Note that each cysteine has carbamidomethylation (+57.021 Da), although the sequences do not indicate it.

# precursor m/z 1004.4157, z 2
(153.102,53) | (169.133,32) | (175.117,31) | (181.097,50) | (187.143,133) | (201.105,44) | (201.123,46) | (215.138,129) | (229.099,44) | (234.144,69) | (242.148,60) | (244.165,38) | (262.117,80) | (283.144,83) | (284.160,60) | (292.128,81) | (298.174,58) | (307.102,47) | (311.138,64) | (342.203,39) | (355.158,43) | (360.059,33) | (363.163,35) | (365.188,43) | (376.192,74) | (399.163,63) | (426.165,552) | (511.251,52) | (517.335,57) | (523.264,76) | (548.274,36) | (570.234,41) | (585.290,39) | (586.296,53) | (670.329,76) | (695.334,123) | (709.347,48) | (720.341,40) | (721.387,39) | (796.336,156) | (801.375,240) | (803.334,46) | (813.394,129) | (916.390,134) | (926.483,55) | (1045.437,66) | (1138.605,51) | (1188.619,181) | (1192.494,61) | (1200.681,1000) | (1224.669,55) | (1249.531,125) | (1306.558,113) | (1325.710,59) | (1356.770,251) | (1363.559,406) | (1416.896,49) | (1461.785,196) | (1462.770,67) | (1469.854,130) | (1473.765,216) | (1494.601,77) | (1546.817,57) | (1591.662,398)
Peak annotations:
175.117  y1 +R
376.192  y3 +NS
523.264  y4 +F
670.329  y5 +F
801.375  y6 +M
916.390  y7 +D
1045.437  y8 +E
1192.494  y9 +F
1249.531  y10 +G
1306.558  y11 +G
1363.559  y12 +G
1494.601  y13 +M
1591.662  y14 +P
796.336  y14++
399.163  b6-H2O
262.117  internal GGF
Candidates, best first:
1. GSAGGSPMGGGFEDMFFNSR, probability 99%
Modifications: none; Intensity explained: 31%; Bonds covered: 13 of 19; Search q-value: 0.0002; Neutral mass: 2006.817 Da; Order not shown by the fragments: G1-S6, N18-S19

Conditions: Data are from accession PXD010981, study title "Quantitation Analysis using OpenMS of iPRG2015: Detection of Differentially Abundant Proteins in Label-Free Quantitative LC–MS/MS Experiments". This sample is of Saccharomyces cerevisiae origin. Yeast tryptic digest (200 ng) spiked with six protein digests; reduced, iodoacetamide-alkylated, trypsin digested; 110 min C18 nanoLC gradient on Easy-nLC 1000; Q Exactive DDA top-10 HCD, profile mode. Sample details: strain: S288c (ATCC 204508); material: tryptic digest of whole cells with spiked-in protein digests; spike-in mixture: sample 1. Peptides were produced with trypsin as the protease. Instrument: Q Exactive, HCD.